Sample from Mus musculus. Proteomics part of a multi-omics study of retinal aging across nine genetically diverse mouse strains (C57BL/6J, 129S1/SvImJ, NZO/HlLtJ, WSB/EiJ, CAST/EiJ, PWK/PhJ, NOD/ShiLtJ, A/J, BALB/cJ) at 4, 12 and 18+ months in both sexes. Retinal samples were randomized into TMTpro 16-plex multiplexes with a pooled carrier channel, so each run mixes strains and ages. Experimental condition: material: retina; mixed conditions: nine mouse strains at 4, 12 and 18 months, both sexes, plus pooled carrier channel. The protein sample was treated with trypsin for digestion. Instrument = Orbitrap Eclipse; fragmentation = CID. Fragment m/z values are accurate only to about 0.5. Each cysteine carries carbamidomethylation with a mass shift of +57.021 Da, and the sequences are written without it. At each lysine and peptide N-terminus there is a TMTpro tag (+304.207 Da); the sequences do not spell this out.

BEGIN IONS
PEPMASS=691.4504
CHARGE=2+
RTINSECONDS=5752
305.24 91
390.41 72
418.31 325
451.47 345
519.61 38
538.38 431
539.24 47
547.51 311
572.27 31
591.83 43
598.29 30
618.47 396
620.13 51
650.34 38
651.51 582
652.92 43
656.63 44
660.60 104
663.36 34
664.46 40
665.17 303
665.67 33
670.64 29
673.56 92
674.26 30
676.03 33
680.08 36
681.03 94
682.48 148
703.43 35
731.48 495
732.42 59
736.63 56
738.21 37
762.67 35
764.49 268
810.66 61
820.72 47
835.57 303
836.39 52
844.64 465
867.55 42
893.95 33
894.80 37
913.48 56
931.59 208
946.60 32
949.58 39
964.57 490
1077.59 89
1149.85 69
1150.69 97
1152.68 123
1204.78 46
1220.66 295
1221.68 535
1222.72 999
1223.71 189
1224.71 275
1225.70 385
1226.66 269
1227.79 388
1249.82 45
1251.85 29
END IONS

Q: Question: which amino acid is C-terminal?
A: Lysine (K)

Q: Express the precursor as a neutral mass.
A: M = (m/z − 1.00728) × 2 = 1380.886 Da.

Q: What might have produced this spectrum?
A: LEAILSK
Confidence: 0.98

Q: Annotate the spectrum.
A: 390.41 a1+; 418.31 b1+; 451.47 y1+; 538.38 y2+; 539.24 y2+ isotope; 547.51 b2+; 618.47 b3+; 651.51 y3+; 682.48 p-H2O++; 731.48 b4+; 732.42 b4+ isotope; 764.49 y4+; 835.57 y5+; 836.39 y5+ isotope; 844.64 b5+; 913.48 b6-H2O+; 931.59 b6+; 946.60 y6-H2O+; 964.57 y6+

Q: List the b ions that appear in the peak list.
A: b1, b2, b3, b4, b5 and b6.